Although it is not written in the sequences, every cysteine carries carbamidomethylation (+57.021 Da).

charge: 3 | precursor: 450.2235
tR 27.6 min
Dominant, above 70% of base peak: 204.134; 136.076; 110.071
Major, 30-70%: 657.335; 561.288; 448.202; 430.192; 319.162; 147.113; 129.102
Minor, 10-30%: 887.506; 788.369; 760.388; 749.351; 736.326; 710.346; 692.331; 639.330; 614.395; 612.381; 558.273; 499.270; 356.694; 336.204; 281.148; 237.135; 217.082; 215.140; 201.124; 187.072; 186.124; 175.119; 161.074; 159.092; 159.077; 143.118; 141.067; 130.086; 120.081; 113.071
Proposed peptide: VVHYTGMLEDGK (near certain, 99%)
Chemical formula: C59H93N15O19S
Theoretical neutral mass: 1347.6493 Da
Mass error: -0.5 ppm
Precursor neutral mass: 1347.649 Da
Peptide ends: one end was not made by the enzyme
Order taken from the database: V1-H3
Fragment annotation: 147.11 -> y1; 204.13 -> y2; 319.16 -> y3; 448.20 -> y4; 561.29 -> y5; 281.15 -> y5^2; 692.33 -> y6; 749.35 -> y7; 336.20 -> b3; 499.27 -> b4; 657.34 -> b6; 788.37 -> b7; 129.10 -> y1-H2O; 130.09 -> y1-NH3; 186.12 -> y2-H2O; 430.19 -> y4-H2O; 639.33 -> b6-H2O; 760.39 -> a7; 141.07 -> int TG-H2O; 159.08 -> int TG; 237.14 -> int VH; 110.07 -> imm(H); 136.08 -> imm(Y)

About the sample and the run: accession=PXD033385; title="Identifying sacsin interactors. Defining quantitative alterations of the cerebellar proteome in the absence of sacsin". The study covers Homo sapiens and Mus musculus. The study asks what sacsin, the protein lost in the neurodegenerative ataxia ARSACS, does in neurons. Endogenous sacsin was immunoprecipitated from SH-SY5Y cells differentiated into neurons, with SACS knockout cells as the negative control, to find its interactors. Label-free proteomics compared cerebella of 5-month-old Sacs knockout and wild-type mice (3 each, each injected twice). Sample conditions: strain: C57BL/6; material: cerebellum; genotype: Sacs knockout; extract: whole tissue lysate (8 M urea); method: Orbitrap Exploris 480. The protease used was trypsin. Ion dissociation was performed by HCD.